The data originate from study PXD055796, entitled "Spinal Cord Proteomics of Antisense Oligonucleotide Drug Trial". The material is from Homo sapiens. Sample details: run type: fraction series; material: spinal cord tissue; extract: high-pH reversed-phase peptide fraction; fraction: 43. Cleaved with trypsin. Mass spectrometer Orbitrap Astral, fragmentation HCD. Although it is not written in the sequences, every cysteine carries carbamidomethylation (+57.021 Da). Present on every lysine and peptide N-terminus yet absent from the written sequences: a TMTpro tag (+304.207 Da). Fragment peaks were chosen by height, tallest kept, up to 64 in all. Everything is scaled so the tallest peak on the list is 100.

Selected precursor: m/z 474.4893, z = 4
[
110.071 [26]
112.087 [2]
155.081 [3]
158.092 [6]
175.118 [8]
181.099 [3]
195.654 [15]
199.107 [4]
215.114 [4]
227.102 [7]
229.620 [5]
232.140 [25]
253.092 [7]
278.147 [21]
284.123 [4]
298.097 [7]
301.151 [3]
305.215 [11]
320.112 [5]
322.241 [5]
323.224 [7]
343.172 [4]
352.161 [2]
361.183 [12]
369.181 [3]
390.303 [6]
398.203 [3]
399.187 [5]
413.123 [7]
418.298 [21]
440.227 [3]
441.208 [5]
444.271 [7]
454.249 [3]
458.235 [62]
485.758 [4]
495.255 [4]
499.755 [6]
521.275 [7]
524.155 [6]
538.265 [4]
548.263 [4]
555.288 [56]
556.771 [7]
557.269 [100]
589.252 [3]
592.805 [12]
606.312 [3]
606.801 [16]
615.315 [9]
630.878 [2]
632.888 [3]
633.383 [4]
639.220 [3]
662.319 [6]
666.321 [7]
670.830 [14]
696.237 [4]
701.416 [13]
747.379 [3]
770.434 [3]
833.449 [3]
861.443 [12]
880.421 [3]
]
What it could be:
* IGPECHDVQPPEGR (99%)
Mods: only the fixed ones
Theoretical neutral mass: 1893.9328 Da
Error: -2.5 ppm
Intensity explained: 80%
Bonds covered: 11 of 13
Annotation: imm(H) at 110.07; imm(R-NH3) at 112.09; internal GP at 155.08; y1-NH3 at 158.09; y1 at 175.12; internal PE-CO at 199.11; y2-NH3 at 215.11; internal PE at 227.10; y4^2 at 229.62; y2 at 232.14; internal HD at 253.09; y5^2 at 278.15; internal GPE at 284.12; internal CH at 298.10; tag ion at 305.22; y3-H2O at 343.17; internal HDV at 352.16; y3 at 361.18; a1 at 390.30; internal CHD at 413.12; b1 at 418.30; y4-H2O at 440.23; y4-NH3 at 441.21; y4 at 458.24; b6^2 at 499.76; y5-NH3 at 538.27; b7-H2O^2 at 548.26; y5 at 555.29; b7^2 at 557.27; y10-NH3^2 at 589.25; b8^2 at 606.80; internal PECHD at 639.22; b9-NH3^2 at 662.32; y6-NH3 at 666.32; b9^2 at 670.83; b4 at 701.42; a5 at 833.45; b5 at 861.44; y8-NH3 at 880.42